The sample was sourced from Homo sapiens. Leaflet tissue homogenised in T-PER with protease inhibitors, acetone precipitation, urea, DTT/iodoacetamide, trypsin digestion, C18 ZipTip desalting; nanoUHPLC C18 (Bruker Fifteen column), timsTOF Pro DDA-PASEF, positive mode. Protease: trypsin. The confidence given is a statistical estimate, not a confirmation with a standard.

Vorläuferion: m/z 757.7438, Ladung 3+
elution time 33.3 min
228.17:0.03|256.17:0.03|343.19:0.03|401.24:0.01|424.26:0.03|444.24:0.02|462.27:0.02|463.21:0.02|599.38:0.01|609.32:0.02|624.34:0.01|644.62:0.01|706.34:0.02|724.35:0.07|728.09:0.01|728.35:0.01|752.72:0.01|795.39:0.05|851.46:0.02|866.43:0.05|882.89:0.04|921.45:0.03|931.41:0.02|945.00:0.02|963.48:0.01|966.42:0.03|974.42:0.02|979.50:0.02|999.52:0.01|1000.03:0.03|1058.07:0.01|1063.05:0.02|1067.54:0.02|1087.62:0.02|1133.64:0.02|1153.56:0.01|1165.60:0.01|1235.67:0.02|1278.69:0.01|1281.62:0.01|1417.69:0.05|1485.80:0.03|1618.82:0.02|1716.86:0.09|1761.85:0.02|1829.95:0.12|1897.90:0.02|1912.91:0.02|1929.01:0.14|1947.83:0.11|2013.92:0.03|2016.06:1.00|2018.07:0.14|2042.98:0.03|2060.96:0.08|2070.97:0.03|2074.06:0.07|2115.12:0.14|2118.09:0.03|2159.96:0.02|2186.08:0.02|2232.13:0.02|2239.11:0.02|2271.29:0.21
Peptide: [Carbamidomethyl]-VVSVLTVVHQDWLNGKEYK - fairly confident
PTMs: carbamidomethylation on the N-terminus
Calculated monoisotopic mass: 2270.2059 Da
Intensity explained: 54%
Bond coverage: 9 of 18
Taxon: Homo sapiens
Assigned peaks: a2 (228.17), b2 (256.17), b3 (343.19), internal SVLT (401.24), b4-H2O (424.26), b11-NH3^2 (609.32), y5 (624.34), y7 (851.46), y17-H2O^2 (999.52), y17-NH3^2 (1000.03), y18^2 (1058.07), b18^2 (1063.05), y11 (1417.69), y14 (1716.86), y15 (1829.95), y16 (1929.01), y17 (2016.06), y18 (2115.12)